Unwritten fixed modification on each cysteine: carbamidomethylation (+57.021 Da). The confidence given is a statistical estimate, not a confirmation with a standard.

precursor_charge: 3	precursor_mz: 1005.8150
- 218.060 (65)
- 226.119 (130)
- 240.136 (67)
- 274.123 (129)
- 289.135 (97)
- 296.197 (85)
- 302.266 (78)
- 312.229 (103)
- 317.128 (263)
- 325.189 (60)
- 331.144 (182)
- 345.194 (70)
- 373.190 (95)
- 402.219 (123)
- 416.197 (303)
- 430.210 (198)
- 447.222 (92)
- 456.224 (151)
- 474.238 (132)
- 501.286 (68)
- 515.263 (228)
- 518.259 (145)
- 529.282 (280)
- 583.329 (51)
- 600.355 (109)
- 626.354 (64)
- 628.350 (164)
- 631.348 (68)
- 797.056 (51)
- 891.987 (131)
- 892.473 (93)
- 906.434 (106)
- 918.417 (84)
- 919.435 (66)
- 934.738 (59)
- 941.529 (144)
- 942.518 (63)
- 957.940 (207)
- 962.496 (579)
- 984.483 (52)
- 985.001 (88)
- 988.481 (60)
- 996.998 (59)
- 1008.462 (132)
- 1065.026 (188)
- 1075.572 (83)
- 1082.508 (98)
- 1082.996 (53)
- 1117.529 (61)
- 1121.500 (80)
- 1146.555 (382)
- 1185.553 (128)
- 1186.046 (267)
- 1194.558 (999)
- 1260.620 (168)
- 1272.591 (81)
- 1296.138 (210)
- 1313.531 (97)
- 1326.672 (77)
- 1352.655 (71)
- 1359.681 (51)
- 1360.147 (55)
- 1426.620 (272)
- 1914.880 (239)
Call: VVICGVPGAFTPTCDDNHLPSFIANADK
Match confidence: 0.90
Modifications: only the fixed ones | Theoretical neutral mass: 3014.4266 Da | Protein match: Peroxyredoxin (PRX5, D8LG20) | Protein positions: 81-108 | Organism: Ectocarpus siliculosus | Precursor neutral mass: 3014.423 Da
Fragment assignments: int. CG (218.060); int. PGA (226.119); int. IC (274.123); b3 (312.229); int. CGV (317.128); int. VPGA (325.189); int. ICG (331.144); int. VIC (373.190); int. VICG (430.210); y4 (447.222); int. PGAFT (474.238); a5 (501.286); y5 (518.259); b5 (529.282); a6 (600.355); b6 (628.350); y6 (631.348); y17^2 (957.940); y9 (962.496); y18^2 (1008.462); y10 (1075.572); y20^2 (1117.529); y22-18^2 (1185.553); y22-17^2 (1186.046); y22^2 (1194.558); y24^2 (1272.591); y12 (1326.672); y17 (1914.880)

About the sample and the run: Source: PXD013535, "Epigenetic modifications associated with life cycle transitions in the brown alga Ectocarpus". Source organism: Ectocarpus siliculosus. Sample conditions: strain: Ec32; material: histones from isolated nuclei; extract: acid-extracted histones, SDS-PAGE gel band, protease digest. Proteins were cut into peptides with trypsin. Measured on Q Exactive HF-X (HCD).